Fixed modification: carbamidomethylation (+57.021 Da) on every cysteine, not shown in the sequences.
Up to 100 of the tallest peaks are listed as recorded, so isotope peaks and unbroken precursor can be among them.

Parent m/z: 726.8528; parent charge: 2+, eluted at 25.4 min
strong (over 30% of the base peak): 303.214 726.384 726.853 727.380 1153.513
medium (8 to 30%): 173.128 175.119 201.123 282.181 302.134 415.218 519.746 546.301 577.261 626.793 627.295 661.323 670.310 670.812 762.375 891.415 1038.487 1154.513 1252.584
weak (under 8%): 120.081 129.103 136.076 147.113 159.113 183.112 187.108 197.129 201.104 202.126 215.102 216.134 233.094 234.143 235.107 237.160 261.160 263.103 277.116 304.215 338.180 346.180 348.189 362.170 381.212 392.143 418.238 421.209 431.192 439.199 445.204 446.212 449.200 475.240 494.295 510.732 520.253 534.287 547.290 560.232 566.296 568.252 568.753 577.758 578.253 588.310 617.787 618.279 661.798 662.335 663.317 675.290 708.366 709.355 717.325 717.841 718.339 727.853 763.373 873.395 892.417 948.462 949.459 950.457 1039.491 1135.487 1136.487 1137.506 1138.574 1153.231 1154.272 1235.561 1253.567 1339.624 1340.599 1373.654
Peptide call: ISVDFETDQDKR (confident)
Mods: none; Molecular formula: C61H97N17O24; Precursor error: +1.2 ppm; Bond coverage: 11 of 11; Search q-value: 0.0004; Protein match: Neurochondrin-like protein (PSYICH_LOCUS10951, A0A9P0GHT7); Protein's organism: Psylliodes chrysocephalus; Order not fixed by the main ion series: none
Interpreted peaks: 175.12: y1, 303.21: y2, 418.24: y3, 546.30: y4, 661.32: y5, 762.38: y6, 891.42: y7, 1038.49: y8, 519.75: y8^2+, 1153.51: y9, 577.26: y9^2+, 1252.58: y10, 626.79: y10^2+, 1339.62: y11, 670.31: y11^2+, 201.12: b2, 415.22: b4, 568.25: y9-H2O^2+, 1235.56: y10-NH3, 617.79: y10-H2O^2+, 618.28: y10-NH3^2+, 661.80: y11-NH3^2+, 183.11: b2-H2O, 282.18: b3-H2O, 173.13: a2, 717.84: p-H2O^2+, 726.85: p^2+, 159.11: SV-CO internal, 187.11: SV internal, 215.10: VD internal, 235.11: DF-CO internal, 263.10: DF internal, 277.12: FE internal, 302.13: SVD internal, 362.17: VDF internal, 392.14: DFE internal, 449.20: SVDF internal, 120.08: imm F, 202.13: b2 M+1, 304.22: y2 M+1, 568.75: y9-H2O^2+ M+1, 577.76: y9^2+ M+1, 627.30: y10^2+ M+1, 670.81: y11^2+ M+1, 718.34: p-H2O^2+ M+1, 763.37: y6 M+1, 892.42: y7 M+1, 1039.49: y8 M+1, 1154.51: y9 M+1

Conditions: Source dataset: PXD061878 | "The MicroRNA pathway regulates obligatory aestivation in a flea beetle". The sample was obtained from Psylliodes chrysocephalus. Conditions of this sample: material: whole body, adult females (pool of 4). The peptides result from digestion with trypsin. Instrument: Q Exactive; fragmentation: HCD.